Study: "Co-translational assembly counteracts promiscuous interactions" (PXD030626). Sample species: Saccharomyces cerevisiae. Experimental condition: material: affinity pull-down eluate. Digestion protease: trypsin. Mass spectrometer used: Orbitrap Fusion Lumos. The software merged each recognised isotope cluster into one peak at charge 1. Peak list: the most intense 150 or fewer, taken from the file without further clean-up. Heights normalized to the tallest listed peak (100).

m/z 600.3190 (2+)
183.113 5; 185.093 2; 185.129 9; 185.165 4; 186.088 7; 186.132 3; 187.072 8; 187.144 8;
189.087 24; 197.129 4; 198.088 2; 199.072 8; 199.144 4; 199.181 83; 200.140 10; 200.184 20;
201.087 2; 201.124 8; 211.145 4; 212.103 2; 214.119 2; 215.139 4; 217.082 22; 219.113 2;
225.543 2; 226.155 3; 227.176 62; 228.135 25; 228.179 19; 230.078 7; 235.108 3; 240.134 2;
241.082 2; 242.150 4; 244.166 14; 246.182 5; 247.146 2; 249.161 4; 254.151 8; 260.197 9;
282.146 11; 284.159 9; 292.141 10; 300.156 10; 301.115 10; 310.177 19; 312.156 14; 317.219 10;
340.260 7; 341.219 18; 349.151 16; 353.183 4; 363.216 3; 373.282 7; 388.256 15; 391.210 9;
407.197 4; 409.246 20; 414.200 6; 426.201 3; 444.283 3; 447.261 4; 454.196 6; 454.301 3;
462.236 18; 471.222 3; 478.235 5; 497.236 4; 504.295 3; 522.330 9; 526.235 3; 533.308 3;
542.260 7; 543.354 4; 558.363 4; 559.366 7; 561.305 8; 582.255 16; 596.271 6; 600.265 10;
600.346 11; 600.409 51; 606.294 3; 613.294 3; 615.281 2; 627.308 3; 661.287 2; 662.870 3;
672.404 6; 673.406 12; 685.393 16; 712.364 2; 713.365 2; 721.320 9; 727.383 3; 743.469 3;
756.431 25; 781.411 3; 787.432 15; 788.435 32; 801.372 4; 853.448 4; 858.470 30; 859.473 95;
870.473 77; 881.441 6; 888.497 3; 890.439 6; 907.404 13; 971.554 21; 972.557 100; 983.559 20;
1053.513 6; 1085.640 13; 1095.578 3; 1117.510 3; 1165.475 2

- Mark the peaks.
  a2 (189.087); b2-H2O (199.072); b2 (217.082); y2 (310.177); b3-H2O (312.156); internal-NAY (349.151); y3 (409.246); b4-H2O (426.201); internal-AYIV (447.261); internal-INAY (462.236); b5-H2O (497.236); y4 (522.330); b6-NH3 (661.287); y5 (685.393); y6 (756.431); y7-NH3 (853.448); y7 (870.473); y8 (983.559)

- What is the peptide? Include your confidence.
  - DTINAYIVYK (0.99)

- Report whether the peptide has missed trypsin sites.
  There are none.

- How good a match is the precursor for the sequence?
  The error is 0.0 ppm relative to the theoretical m/z of 600.3190.

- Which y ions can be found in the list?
  y2, y3, y4, y5, y6, y7 and y8.